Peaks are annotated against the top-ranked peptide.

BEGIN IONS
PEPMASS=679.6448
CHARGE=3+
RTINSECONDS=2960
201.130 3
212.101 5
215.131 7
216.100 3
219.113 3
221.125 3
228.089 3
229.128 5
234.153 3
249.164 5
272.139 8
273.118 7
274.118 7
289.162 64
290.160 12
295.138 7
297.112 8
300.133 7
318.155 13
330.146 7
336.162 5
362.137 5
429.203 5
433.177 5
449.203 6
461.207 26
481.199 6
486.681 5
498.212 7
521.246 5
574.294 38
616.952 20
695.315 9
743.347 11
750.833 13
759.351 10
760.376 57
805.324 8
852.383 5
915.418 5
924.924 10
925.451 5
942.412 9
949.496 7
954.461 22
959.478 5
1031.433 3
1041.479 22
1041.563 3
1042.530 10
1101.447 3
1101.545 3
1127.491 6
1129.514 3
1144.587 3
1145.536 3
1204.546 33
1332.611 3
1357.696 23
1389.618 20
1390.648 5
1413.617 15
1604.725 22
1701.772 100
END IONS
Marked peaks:
1701.772  y15
289.162  y2
760.376  y6
574.294  y5
1204.546  y10
461.207  y4
1041.479  y9
1604.725  y14
954.461  y8
616.952  y16³⁺
1389.618  y12
750.833  y13-NH3²⁺
743.347  y6-NH3
759.351  y13²⁺
924.924  y16²⁺
695.315  y12²⁺
272.139  y2-NH3
273.118  internal-SQG
336.162  b3
521.246  y9²⁺
216.100  internal-SQ
1332.611  y11
Candidates, best first: {"STFPSQGQYSGHWLGDNR": "99%"}
Modified residues: none
Mass error: -0.5 ppm
Cleavages seen: 13 of 17
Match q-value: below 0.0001
Neutral mass: 2035.913 Da
Order taken from the database: S1-T2, G11-H12, G15-D16, N17-R18

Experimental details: Sample organism: Oncorhynchus mykiss. Recorded for this sample: material: posterior intestinal mucosa; treatment: Yersinia ruckeri biotype 2 (A7959-11) bath exposure; time: 3 days post exposure; extract: FASP tryptic digest. enzyme=trypsin. The instrument in this experiment was TripleTOF 5600.